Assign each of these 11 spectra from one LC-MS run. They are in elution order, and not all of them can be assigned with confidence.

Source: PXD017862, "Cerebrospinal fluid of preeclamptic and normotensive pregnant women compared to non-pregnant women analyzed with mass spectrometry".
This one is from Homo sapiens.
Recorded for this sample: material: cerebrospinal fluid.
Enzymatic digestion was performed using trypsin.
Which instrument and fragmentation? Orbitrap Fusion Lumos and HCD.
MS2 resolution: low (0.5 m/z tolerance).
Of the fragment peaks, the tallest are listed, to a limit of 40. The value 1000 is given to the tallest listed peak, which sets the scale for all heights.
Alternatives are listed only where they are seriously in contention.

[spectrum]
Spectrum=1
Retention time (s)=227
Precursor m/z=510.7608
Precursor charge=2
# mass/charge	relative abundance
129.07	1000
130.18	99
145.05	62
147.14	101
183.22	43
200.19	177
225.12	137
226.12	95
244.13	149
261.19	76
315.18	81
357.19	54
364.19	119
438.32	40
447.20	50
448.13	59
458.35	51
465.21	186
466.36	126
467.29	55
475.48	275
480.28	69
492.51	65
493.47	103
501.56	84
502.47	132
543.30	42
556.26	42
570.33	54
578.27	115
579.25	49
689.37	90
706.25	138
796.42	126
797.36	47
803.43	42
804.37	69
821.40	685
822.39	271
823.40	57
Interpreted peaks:
147.14,y1
261.19,y2
364.19,y3
465.21,y4
578.27,y5
706.25,y6
821.40,y7
475.48,y8²⁺
200.19,b2
315.18,b3
556.26,b5
129.07,y1-H2O
244.13,y2-NH3
447.20,y4-H2O
448.13,y4-NH3
689.37,y6-NH3
803.43,y7-H2O
804.37,y7-NH3
183.22,b2-NH3
579.25,y5 isotope
822.39,y7 isotope
ID: AKDQLTCNK (99%)
Modifications: none
Elemental formula: C41H73N13O15S
Error: +0.1 ppm
Cleavages seen: 8 of 8
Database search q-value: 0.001
From protein: Complement C3 (C3, P01024)
Protein positions: 1352-1360

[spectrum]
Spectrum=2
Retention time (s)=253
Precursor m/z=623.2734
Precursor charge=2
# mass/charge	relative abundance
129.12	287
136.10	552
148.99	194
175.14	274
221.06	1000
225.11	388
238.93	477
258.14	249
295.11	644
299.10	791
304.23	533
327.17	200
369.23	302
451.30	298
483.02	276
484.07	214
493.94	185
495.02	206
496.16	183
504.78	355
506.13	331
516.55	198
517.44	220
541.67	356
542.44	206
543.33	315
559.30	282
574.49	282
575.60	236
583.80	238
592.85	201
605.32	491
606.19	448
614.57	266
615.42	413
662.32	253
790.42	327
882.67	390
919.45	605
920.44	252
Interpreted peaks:
175.14,y1
304.23,y2
662.32,y5
790.42,y6
919.45,y7
541.67,y8²⁺
327.17,b2
451.30,y7-H2O²⁺
299.10,a2
614.57,precursor-H2O²⁺
920.44,y7 isotope
ID: YYEKDQN[Deamidated]ER (75%); alternatively YYEKDQ[Deamidated]NER (20%)
These differ only in where the modification sits.
From protein: Ephrin type-A receptor 4 (EPHA4, P54764)
Protein positions: 478-486

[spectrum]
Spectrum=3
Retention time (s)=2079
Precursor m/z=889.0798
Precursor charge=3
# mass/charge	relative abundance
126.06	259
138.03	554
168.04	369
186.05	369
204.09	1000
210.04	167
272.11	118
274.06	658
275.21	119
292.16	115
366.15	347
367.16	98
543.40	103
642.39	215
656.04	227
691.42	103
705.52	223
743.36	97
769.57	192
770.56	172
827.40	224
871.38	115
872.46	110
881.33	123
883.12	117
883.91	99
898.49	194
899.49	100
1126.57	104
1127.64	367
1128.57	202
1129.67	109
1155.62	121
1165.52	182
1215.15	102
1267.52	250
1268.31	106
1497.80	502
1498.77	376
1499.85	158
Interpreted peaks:
543.40,y5
1127.64,y11
743.36,b7
656.04,b12²⁺
1165.52,b11-NH3
272.11,y2 or b2
883.12,precursor-H2O³⁺
1128.57,y11 isotope
ID: RDDDGALHAAC[Carbamidomethyl]Q[Deamidated]VQPSATLDAAQ[Deamidated]PR (25%); alternatively RDDDGALHAAC[Carbamidomethyl]QVQ[Deamidated]PSATLDAAQ[Deamidated]PR (20%)
These differ only in where the modification sits.

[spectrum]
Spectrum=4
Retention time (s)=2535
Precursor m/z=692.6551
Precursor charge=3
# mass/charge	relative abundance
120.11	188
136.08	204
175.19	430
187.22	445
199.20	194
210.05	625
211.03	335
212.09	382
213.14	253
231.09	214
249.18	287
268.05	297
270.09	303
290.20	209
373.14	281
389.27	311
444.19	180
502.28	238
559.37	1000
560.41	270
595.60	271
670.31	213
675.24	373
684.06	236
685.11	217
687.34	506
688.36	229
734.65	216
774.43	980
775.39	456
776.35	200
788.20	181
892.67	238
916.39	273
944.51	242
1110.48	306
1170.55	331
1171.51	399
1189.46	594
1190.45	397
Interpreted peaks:
175.19,y1
290.20,y2
389.27,y3
502.28,y4
559.37,y5
687.34,y6
774.43,y7
444.19,y8²⁺
944.51,y9
916.39,b9
1189.46,b12
595.60,b12²⁺
788.20,b16²⁺
670.31,y6-NH3
1171.51,b12-H2O
136.08,imm Y
560.41,y5 isotope
688.36,y6 isotope
775.39,y7 isotope
1190.45,b12 isotope
ID: YPGPQ[Deamidated]AEGDSEGLSQGLVDR (80%)

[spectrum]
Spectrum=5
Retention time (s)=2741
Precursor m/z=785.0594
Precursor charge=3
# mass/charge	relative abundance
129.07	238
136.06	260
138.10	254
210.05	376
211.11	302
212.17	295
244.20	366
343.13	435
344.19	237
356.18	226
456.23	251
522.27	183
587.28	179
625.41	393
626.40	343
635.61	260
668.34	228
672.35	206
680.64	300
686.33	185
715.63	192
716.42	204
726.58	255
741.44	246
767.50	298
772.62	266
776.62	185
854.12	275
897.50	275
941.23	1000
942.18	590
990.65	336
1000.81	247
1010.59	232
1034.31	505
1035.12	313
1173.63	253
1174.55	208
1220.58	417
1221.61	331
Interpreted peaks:
343.13,y3
625.41,y6
1010.59,y9
1173.63,y10
587.28,y10²⁺
680.64,y11²⁺
772.62,y13²⁺
854.12,y14²⁺
897.50,y15²⁺
941.23,y16²⁺
990.65,y17²⁺
1034.31,y18²⁺
672.35,b12²⁺
356.18,b4-H2O
456.23,b5-NH3
136.06,imm Y
1174.55,y10 isotope
ID: ASQSVSSYLAWYQQ[Deamidated]KPGQAPR (45%); alternatively ASQSVSSYLAWYQ[Deamidated]QKPGQAPR (40%); alternatively ASQSVSSYLAWYQQKPGQ[Deamidated]APR (15%)
These differ only in where the modification sits.

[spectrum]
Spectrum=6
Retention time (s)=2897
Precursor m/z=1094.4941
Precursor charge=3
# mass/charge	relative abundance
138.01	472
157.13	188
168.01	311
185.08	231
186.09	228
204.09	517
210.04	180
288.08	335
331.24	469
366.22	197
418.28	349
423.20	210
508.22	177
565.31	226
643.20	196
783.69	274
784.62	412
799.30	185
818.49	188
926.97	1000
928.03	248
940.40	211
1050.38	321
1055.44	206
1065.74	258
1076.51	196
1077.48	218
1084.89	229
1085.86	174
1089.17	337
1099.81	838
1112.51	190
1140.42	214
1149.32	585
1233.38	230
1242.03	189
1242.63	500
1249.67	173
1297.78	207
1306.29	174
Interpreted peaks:
331.24,y3
418.28,y4
565.31,y5
940.40,y8
1112.51,y10
1249.67,y11
926.97,y16²⁺
1099.81,y19²⁺
1149.32,y20²⁺
1242.03,y21²⁺
1306.29,y22²⁺
1065.74,y27³⁺
185.08,b2
288.08,b3
508.22,b5
799.30,b7
783.69,b13²⁺
1076.51,b18-H2O²⁺
157.13,a2
423.20,a4
643.20,a6
ID: SPCYGYQWVSEEHEEAHHTAYLVFSPSK (99%)
Modifications: none
Elemental formula: C149H205N37O46S
Error: +1.4 ppm
Cleavages seen: 16 of 27
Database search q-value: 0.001
From protein: Alpha-2-macroglobulin (A2M, P01023)
Protein positions: 429-456

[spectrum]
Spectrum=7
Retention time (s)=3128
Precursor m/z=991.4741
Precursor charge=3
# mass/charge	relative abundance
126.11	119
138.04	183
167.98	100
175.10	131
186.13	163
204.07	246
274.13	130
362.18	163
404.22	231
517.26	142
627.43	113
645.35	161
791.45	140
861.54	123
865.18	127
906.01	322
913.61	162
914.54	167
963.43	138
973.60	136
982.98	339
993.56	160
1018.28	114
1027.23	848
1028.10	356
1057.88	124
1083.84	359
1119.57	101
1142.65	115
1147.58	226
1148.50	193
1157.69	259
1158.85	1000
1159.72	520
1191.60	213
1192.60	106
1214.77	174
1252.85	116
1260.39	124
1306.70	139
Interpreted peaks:
175.10,y1
404.22,y3
517.26,y4
861.54,y7
1191.60,y10
1306.70,y11
865.18,y15²⁺
914.54,y16²⁺
1027.23,y19²⁺
1083.84,y20²⁺
1214.77,y22²⁺
963.43,a9
973.60,b9-H2O or y8-NH3
1192.60,y10 isotope
ID: LSENTDFLAPGVSSFTDSNQ[Deamidated]QESITKR (55%); alternatively LSENTDFLAPGVSSFTDSN[Deamidated]QQESITKR (25%); alternatively LSENTDFLAPGVSSFTDSNQQ[Deamidated]ESITKR (5%)
These differ only in where the modification sits.
From protein: SPARC-like protein 1 (SPARCL1, Q14515)
Protein positions: 134-160

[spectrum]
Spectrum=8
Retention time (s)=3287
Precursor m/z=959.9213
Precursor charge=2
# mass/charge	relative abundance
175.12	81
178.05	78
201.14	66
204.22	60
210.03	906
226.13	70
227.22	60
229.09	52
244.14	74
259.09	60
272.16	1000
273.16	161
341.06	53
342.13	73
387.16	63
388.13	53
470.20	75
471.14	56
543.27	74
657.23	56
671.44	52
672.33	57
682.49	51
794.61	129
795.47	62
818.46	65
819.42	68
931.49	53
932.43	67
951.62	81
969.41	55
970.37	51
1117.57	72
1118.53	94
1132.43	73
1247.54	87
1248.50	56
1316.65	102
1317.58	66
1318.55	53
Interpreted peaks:
175.12,y1
272.16,y2
387.16,y3
543.27,y5
819.42,y7
932.43,y8
1118.53,y10
794.61,y14²⁺
969.41,b9-H2O
1247.54,y11 or b11
951.62,precursor-NH3²⁺
ID: N[Deamidated]SEPQDEGELFQ[Deamidated]GVDPR (55%); alternatively NSEPQ[Deamidated]DEGELFQ[Deamidated]GVDPR (30%); alternatively N[Deamidated]SEPQ[Deamidated]DEGELFQGVDPR (5%)
These differ only in where the modification sits.
From protein: Neurosecretory protein VGF (VGF, O15240)
Protein positions: 64-80

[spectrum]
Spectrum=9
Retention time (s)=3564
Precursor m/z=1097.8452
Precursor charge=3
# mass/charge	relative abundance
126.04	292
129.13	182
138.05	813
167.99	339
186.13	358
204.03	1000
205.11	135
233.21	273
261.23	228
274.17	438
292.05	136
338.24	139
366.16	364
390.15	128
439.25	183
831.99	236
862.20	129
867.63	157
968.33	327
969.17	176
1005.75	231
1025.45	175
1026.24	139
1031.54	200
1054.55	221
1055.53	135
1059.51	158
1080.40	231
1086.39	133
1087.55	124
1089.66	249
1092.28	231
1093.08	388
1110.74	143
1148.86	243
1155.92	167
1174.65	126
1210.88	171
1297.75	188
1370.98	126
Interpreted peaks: no ion series assigned
ID: no peptide assigned

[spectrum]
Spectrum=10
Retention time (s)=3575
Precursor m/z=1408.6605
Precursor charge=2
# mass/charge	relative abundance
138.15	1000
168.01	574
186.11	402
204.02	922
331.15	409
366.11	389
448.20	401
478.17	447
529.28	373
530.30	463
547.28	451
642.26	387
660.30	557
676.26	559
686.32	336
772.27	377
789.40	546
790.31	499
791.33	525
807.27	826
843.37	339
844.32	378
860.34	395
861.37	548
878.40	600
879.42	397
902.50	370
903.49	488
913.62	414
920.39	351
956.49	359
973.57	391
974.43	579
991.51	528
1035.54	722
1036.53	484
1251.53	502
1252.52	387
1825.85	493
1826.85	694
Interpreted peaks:
448.20,y4
1035.54,y9
1251.53,y11
1825.85,y17
913.62,y17²⁺
660.30,b6
807.27,b7
920.39,b8
991.51,b9
642.26,b6-H2O
789.40,b7-H2O
902.50,b8-H2O
903.49,b8-NH3
974.43,b9-NH3
1036.53,y9 isotope
1252.52,y11 isotope
ID: LSENTDFLAPGVSSFTDSNQ[Deamidated]QESITK (35%); alternatively LSENTDFLAPGVSSFTDSNQQ[Deamidated]ESITK (30%); alternatively LSENTDFLAPGVSSFTDSN[Deamidated]QQESITK (25%)
These differ only in where the modification sits.
From protein: SPARC-like protein 1 (SPARCL1, Q14515)
Protein positions: 134-159

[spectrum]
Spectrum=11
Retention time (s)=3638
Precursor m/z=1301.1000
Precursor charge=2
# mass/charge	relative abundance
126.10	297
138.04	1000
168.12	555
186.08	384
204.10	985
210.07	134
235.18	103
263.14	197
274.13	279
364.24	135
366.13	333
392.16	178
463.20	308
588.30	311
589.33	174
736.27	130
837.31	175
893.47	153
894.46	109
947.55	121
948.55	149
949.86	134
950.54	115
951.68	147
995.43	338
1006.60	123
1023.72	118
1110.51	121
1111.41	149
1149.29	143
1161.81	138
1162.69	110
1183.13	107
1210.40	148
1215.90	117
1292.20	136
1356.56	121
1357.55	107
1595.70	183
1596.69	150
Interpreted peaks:
736.27,y8
837.31,y9
995.43,y11
1110.51,y12
1356.56,y14
1595.70,y17
263.14,b2
392.16,b3
463.20,b4
893.47,b8
1006.60,b9
235.18,a2
364.24,a3
1292.20,precursor-H2O²⁺
894.46,b8 isotope
1357.55,y14 isotope
1596.69,y17 isotope
ID: VYQ[Deamidated]AVTDDLPAAFVDGTTSGGDSDAK (90%)
Modifications: deamidation on Q3
Elemental formula: C111H169N27O45
Error: +3.4 ppm
Cleavages seen: 10 of 25
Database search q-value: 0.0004
From protein: Repulsive guidance molecule B (RGMB, Q6NW40)
Protein positions: 231-256